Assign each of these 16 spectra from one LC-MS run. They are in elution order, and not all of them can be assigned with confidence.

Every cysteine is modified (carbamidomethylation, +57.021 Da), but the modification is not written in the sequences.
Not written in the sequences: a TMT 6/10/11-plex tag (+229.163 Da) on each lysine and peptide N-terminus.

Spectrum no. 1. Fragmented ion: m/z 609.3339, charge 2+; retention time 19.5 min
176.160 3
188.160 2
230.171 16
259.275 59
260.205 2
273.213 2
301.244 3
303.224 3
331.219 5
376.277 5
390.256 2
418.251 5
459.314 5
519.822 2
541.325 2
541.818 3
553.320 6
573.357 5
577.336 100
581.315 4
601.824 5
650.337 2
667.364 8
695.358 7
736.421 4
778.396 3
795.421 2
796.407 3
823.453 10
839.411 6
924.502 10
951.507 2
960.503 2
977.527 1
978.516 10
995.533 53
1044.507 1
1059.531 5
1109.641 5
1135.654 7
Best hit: none found
Measured neutral mass: 1216.653 Da

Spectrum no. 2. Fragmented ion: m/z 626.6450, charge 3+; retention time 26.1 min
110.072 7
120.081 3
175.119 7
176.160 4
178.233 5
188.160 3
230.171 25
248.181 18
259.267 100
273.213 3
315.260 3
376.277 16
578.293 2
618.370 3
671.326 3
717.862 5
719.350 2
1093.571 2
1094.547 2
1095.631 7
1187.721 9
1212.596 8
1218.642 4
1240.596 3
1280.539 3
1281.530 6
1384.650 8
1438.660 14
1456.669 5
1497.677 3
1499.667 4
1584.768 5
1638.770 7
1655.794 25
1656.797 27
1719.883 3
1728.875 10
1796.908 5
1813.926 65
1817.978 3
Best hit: not identified
Measured neutral mass: 1876.913 Da

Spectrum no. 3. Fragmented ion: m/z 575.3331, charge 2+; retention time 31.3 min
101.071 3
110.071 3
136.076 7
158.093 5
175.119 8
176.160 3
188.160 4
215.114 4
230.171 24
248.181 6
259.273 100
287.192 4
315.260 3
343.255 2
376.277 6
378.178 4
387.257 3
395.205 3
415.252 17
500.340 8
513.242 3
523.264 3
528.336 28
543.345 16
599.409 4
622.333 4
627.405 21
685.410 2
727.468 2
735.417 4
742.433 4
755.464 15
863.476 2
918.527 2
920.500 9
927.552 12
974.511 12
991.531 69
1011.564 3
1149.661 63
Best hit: GQVLSFNR 0.30; or GQLVSFNR 0.25
Measured neutral mass: 1148.652 Da
Assigned peaks, taking the likeliest candidate: Q immonium at 101.07 | y1-NH3 at 158.09 | y1 at 175.12 | cleaved tag at 230.17 | b1 at 287.19 | a2 at 387.26 | b2 at 415.25 | y4 at 523.26 | a4 at 599.41 | b4 at 627.41 | y6 at 735.42 | y7 at 863.48 | prec at 1149.66

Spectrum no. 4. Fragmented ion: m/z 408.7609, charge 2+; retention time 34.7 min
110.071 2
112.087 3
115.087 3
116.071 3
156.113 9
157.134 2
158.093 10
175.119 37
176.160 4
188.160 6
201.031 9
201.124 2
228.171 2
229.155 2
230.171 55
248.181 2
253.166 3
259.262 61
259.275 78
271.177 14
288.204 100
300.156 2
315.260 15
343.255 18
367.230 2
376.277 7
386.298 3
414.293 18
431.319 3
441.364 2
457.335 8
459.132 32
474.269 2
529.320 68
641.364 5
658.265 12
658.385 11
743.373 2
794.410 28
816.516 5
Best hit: unassigned
Measured neutral mass: 815.507 Da

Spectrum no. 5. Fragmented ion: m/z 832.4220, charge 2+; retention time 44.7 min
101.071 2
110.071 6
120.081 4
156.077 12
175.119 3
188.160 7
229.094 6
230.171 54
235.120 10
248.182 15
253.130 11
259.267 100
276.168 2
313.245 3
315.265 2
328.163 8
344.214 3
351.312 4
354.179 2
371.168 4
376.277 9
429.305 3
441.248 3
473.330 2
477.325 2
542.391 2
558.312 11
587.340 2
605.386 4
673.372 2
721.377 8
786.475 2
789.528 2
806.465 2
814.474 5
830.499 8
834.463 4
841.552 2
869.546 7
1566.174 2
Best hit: no peptide assigned
Measured neutral mass: 1662.829 Da

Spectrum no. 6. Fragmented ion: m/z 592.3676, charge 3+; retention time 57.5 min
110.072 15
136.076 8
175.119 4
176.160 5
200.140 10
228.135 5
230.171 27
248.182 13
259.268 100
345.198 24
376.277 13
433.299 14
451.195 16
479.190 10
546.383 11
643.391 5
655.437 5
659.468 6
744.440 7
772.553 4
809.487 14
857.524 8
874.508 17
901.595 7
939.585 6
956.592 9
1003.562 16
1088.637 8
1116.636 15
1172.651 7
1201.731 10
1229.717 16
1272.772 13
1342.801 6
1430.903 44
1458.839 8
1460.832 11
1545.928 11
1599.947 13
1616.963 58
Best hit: QGRFRQNLLGK 0.70
Measured neutral mass: 1774.081 Da
Assigned peaks: cleaved tag at 230.17 | y1 at 376.28 | y2 at 433.30 | y3 at 546.38 | y4 at 659.47 | a7 at 1088.64 | b7 at 1116.64 | b8 at 1229.72 | b9 at 1342.80

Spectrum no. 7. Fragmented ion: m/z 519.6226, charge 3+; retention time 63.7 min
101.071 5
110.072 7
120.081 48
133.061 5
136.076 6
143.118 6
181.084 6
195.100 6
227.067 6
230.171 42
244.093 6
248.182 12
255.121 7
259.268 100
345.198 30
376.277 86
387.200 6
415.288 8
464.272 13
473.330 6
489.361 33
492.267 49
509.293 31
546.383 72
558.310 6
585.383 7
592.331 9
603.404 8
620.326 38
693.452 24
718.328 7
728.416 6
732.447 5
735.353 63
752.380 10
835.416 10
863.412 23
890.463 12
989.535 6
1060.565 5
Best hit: unassigned
Measured neutral mass: 1555.846 Da

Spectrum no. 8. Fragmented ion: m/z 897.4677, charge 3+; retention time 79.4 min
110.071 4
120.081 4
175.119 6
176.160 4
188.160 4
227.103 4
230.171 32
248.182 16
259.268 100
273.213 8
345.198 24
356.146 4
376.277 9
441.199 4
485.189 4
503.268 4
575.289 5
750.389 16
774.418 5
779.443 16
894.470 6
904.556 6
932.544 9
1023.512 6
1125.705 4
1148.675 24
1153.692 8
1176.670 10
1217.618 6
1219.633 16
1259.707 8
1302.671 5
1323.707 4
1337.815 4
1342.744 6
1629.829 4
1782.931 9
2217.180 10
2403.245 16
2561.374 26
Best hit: STEINHDM(ox)LVAAAEAIAACTK 0.50
Measured neutral mass: 2689.381 Da
Assigned peaks: H immonium at 110.07 | cleaved tag at 230.17 | y1 at 376.28 | b5 at 774.42 | y5 at 779.44 | y10-NH3 at 1217.62

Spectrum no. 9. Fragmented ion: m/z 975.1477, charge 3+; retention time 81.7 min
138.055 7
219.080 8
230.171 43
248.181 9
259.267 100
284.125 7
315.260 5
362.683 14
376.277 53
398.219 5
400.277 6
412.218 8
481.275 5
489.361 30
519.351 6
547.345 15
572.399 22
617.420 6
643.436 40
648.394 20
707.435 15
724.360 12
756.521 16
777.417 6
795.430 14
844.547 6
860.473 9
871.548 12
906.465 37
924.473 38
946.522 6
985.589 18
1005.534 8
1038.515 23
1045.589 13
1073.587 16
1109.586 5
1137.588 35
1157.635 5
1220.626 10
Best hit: unknown
Measured neutral mass: 2922.421 Da

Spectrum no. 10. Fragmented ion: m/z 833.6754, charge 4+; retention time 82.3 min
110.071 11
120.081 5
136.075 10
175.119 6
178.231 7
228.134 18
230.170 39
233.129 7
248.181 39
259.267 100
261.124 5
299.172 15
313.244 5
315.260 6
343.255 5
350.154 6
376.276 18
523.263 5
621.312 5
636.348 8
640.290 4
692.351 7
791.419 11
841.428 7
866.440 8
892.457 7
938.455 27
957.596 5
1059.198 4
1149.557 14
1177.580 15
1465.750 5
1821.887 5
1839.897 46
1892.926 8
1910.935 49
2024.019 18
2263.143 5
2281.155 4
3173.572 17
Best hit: no confident match
Measured neutral mass: 3330.672 Da

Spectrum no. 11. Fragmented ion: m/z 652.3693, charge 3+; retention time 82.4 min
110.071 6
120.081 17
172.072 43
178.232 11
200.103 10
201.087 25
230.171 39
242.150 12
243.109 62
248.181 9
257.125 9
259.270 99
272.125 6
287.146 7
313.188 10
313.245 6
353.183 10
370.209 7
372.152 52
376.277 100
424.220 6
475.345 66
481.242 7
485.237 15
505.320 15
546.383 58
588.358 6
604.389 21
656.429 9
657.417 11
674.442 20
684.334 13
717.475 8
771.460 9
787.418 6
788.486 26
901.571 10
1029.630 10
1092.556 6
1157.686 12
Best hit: none found
Measured neutral mass: 1954.086 Da

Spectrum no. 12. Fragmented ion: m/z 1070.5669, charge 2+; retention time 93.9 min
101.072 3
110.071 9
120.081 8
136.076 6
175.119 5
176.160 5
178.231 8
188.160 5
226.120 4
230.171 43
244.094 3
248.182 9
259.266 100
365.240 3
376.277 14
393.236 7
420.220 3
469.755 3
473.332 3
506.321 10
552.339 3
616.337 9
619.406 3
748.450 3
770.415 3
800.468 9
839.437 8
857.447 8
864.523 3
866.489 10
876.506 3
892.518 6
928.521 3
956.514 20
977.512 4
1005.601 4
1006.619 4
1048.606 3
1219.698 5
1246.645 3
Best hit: no reliable match
Measured neutral mass: 2139.119 Da

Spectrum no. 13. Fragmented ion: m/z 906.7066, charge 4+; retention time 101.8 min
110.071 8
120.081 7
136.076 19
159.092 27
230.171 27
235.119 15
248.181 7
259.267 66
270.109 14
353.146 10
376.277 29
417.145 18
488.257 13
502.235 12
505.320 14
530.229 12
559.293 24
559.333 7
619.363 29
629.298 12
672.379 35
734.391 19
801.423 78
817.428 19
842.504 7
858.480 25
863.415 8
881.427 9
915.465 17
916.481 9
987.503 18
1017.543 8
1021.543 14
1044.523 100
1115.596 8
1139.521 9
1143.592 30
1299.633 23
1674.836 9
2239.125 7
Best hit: EEALEWGVFPGDMIVPHFEFTVMNNEK 0.90
PTMs: only the fixed ones; Theoretical neutral mass: 3622.7882 Da; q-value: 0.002; Protein: M42 family metallopeptidase (J5227_03090, A0A8I2B832); Measured neutral mass: 3622.797 Da
Assigned peaks: H immonium at 110.07 | F immonium at 120.08 | W immonium at 159.09 | cleaved tag at 230.17 | PH internal at 235.12 | PGD internal at 270.11 | y1 at 376.28 | b2 at 488.26 | y2 at 505.32 | b3 at 559.29 | y3 at 619.36 | b4 at 672.38 | b5 at 801.42 | b6 at 987.50 | b7 at 1044.52 | a8 at 1115.60 | b8 at 1143.59

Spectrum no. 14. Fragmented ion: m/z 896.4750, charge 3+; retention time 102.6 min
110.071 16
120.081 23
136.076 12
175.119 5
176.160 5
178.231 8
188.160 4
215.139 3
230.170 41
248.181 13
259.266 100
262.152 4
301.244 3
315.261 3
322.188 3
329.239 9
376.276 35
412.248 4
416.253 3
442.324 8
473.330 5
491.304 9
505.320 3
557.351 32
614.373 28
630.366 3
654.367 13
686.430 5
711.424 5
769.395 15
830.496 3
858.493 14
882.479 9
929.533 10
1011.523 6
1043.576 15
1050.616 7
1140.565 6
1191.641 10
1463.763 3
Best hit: unidentified
Measured neutral mass: 2686.403 Da
Part of the spectrum fits: VIDGPFANFTGSIEEIDYDK, 3+, precursor 896.80. Ions: y1 at 376.28 | b2 at 442.32 | y2 at 491.30 | b3 at 557.35 | b4 at 614.37 | y3 at 654.37 | b5 at 711.42 | y4 at 769.40 | b6 at 858.49 | y5 at 882.48 | b7 at 929.53 | y6 at 1011.52 | b8 at 1043.58 | y7 at 1140.57

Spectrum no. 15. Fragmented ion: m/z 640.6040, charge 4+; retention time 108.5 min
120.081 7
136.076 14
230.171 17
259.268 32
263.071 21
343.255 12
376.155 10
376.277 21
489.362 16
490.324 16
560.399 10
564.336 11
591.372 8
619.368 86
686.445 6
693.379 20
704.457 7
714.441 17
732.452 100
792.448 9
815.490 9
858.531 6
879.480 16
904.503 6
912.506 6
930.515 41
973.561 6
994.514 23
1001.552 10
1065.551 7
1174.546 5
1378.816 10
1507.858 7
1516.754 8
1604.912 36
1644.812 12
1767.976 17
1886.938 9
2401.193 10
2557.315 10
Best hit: LTRVFYSDSGAEAMEIALK 0.85
PTMs: only the fixed ones; Theoretical neutral mass: 2558.3820 Da; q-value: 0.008; Protein: L-Lysine--8-amino-7-oxononanoate transaminase (bioK, P53555); Measured neutral mass: 2558.387 Da
Assigned peaks: F immonium at 120.08 | Y immonium at 136.08 | cleaved tag at 230.17 | b1 at 343.26 | y1 at 376.28 | y2 at 489.36 | y3 at 560.40 | b15 at 1886.94

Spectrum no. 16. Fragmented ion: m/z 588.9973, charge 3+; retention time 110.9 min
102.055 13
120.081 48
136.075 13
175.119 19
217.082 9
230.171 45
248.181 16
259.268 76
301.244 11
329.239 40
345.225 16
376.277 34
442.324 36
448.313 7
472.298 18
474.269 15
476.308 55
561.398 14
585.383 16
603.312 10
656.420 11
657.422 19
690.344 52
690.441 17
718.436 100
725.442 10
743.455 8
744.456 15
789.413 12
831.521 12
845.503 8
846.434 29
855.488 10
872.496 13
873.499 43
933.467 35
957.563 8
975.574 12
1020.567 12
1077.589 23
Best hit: no confident match
Measured neutral mass: 1763.970 Da

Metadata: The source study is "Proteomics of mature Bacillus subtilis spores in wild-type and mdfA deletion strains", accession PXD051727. Sampled organism(s): Bacillus subtilis PY79. Recorded for this sample: strain: PY79; material: mature spores; extract: high pH reversed-phase peptide fraction; fraction: 4. Digest: trypsin. For these measurements the instrument was Orbitrap Fusion.